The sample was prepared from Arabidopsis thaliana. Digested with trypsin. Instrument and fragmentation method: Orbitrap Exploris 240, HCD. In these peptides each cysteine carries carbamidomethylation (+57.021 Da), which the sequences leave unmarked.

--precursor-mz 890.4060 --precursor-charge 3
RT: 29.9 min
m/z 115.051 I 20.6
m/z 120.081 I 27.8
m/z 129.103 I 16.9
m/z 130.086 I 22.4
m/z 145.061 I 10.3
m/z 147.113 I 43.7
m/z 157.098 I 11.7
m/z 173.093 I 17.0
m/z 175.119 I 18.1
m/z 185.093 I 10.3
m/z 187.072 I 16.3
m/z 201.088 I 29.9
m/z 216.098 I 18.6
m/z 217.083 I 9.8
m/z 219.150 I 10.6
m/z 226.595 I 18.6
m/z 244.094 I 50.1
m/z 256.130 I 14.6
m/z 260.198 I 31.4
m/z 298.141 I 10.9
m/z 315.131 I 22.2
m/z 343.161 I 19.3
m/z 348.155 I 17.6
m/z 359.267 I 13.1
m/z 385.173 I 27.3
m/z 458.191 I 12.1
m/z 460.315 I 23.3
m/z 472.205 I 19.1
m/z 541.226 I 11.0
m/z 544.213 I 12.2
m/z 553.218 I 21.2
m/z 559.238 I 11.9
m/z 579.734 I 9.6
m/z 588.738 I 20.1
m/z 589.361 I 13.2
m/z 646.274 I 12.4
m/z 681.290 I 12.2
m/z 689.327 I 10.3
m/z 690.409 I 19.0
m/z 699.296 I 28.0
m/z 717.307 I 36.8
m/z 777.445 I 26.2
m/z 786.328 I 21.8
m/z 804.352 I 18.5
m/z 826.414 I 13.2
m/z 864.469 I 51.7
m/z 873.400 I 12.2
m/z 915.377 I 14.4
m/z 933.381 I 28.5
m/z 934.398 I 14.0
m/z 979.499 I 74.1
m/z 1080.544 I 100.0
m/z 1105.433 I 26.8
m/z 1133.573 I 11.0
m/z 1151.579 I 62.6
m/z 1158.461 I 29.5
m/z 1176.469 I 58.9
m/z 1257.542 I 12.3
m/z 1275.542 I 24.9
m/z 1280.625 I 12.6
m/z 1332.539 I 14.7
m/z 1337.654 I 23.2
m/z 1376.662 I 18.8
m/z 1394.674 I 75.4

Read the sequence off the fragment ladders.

The precursor is at m/z 890.4060, its charge is 3+, and its neutral mass is 2668.196 Da.

y series, read from the C-terminus, starting from water plus a proton (19.018):
y1 147.113: +128.095 = K
y2 260.198: +113.085 = L/I
y3 359.267: +99.069 = V
y4 460.315: +101.048 = T
y5 589.361: +129.046 = E
y6 690.409: +101.048 = T
y7 777.445: +87.036 = S
y8 864.469: +87.024 = S
y9 979.499: +115.030 = D
y10 1080.544: +101.045 = T
y11 1151.579: +71.035 = A
y12 1280.625: +129.046 = E
y13 1337.654: +57.029 = G
y14 1394.674: +57.020 = G
What remains between the final y ion and the whole peptide (MH+)? 1274.53 = an unresolved gap

b ions, from the N-terminus, starting at a proton (1.007):
b2 185.093: +184.086 = a gap consistent with P + S
b3 256.130: +71.037 = A
b4 385.173: +129.043 = E
b5 472.205: +87.032 = S
b6 559.238: +87.033 = S
b7 646.274: +87.036 = S
b8 717.307: +71.033 = A
b10 933.381: +216.074 = a gap consistent with D + T, or E + S
b12 1105.433: +172.052 = a gap consistent with D + G
b13 1176.469: +71.036 = A
b14 1275.542: +99.073 = V

Result: [gap 184.086]AESSSA[gap 216.074][gap 172.052]AVGGEATDSSTETVLK, incomplete where a mass is shown. Leu and Ile weigh the same, so both are written L.

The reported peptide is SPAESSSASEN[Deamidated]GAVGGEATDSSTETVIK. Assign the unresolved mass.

184.086: SP, 184.085 by calculation
216.074: SE, 216.075 by calculation
172.052: N[Deamidated]G, 172.048 by calculation
Its calculated mass is 2668.184 Da, and the precursor gives 2668.196.

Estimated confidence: good, 90%
Annotation: int GG 115.051 | y1-H2O 129.103 | y1-NH3 130.086 | y1 147.113 | a2 157.098 | int AT 173.093 | b2 185.093 | int GE 187.072 | int AE 201.088 | int ES 217.083 | int N[Deamidated]GA 244.094 | b3 256.130 | y2 260.198 | int PAE 298.141 | int GGEA 315.131 | int N[Deamidated]GAV 343.161 | y3 359.267 | b4 385.173 | y4 460.315 | b5 472.205 | b6-H2O 541.226 | b6 559.238 | y5 589.361 | b7 646.274 | y14-NH3++ 689.327 | y6 690.409 | b8-H2O 699.296 | b8 717.307 | y7 777.445 | b9-H2O 786.328 | y8 864.469 | b10-H2O 915.377 | b10 933.381 | y9 979.499 | y10 1080.544 | b12 1105.433 | y11-H2O 1133.573 | y11 1151.579 | b13-H2O 1158.461 | b13 1176.469 | b14-H2O 1257.542 | b14 1275.542 | y12 1280.625 | y13 1337.654 | y14-H2O 1376.662 | y14 1394.674